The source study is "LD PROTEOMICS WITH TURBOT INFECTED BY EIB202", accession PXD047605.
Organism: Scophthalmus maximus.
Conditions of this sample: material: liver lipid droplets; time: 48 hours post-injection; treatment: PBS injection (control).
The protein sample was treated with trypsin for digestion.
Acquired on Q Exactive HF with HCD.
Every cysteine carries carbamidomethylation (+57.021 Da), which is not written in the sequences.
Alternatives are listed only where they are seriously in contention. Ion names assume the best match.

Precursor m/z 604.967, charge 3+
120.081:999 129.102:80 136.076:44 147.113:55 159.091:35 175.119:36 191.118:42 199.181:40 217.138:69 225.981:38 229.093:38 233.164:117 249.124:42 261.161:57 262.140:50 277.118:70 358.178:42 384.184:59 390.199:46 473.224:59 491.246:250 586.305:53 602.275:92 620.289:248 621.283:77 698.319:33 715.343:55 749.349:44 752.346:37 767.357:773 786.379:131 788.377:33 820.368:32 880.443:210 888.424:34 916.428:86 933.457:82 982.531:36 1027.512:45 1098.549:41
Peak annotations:
  147.113 y_1+ +K
  262.140 y_2+ +D
  390.199 y_3+ +Q
  491.246 y_4+ +T
  620.289 y_5+ +E
  767.357 y_6+ +F
  384.184 y_6++
  880.443 y_7+ +I
  1027.512 y_8+ +F
  1098.549 y_9+ +A
  473.224 b_4+
  586.305 b_5+ +L
  715.343 b_6+ +E
  786.379 b_7+ +A
  933.457 b_8+ +F
  129.102 y_1-H2O+
  602.275 y_5-H2O+
  749.349 y_6-H2O+
  698.319 b_6-NH3+
  916.428 b_8-NH3+
  217.138 a_2+
  229.093 internal-NN
  233.164 internal-FI-CO
  249.124 internal-FE-CO
  261.161 internal-FI
  277.118 internal-FE
  120.081 Imm-F
Top hit: MLNNLEAFIFETQDK, probability 99%
Formula: C81H125N19O26S | Calculated mass: 1811.8764 Da | Share of listed intensity explained: 88% | Measured neutral mass: 1811.879 Da